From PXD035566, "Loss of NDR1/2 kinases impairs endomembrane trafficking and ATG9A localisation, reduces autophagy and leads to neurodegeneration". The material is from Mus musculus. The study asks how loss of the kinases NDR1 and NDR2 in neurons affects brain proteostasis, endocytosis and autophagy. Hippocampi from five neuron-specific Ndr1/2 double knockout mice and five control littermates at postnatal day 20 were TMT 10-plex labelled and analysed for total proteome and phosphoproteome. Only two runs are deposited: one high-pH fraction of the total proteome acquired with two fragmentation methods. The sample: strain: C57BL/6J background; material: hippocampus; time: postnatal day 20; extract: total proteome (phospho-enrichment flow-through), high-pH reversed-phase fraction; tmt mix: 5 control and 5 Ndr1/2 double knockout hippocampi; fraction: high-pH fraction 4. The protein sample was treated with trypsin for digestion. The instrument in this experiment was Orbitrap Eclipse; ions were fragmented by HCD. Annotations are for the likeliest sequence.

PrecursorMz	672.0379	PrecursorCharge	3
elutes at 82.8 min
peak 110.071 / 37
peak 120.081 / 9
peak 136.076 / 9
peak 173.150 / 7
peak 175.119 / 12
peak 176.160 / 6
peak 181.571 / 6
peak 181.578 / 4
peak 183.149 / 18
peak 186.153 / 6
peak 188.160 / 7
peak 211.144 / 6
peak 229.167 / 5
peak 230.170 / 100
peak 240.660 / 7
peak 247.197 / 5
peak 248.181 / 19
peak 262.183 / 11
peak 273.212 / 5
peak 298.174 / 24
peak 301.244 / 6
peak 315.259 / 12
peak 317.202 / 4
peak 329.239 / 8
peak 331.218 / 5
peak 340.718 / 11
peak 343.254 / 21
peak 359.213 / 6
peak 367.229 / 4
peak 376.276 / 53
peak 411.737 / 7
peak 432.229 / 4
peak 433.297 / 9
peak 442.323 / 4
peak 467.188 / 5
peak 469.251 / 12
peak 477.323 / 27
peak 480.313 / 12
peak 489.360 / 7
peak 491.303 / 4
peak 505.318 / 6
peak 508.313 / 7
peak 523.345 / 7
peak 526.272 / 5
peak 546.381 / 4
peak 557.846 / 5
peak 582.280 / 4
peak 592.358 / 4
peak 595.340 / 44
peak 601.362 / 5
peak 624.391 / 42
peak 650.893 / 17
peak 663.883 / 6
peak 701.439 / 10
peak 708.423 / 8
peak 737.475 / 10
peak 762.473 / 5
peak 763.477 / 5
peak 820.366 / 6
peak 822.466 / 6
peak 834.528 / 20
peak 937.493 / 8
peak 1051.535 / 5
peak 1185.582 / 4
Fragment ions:
mz,ion
376.276,y1
477.323,y2
624.391,y3
737.475,y4
834.528,y5
343.254,b1
480.313,b2
240.660,b2^2+
595.340,b3
298.174,b3^2+
708.423,b4
822.466,b5
411.737,b5^2+
937.493,b6
469.251,b6^2+
1051.535,b7
526.272,b7^2+
582.280,b8-NH3^2+
315.259,a1
183.149,int(PI-CO)
211.144,int(PI)
110.071,imm H
120.081,imm F
230.170,whole tag
Suggested sequence: [TMT6plex]-IHDINDNEPIFTK[TMT6plex] - near certain, 99%
Theoretical neutral mass: 2013.0937 Da
Backbone bonds with an ion: 12 of 12
Taxon: Mus musculus
Precursor neutral mass: 2013.092 Da
Order taken from the database: none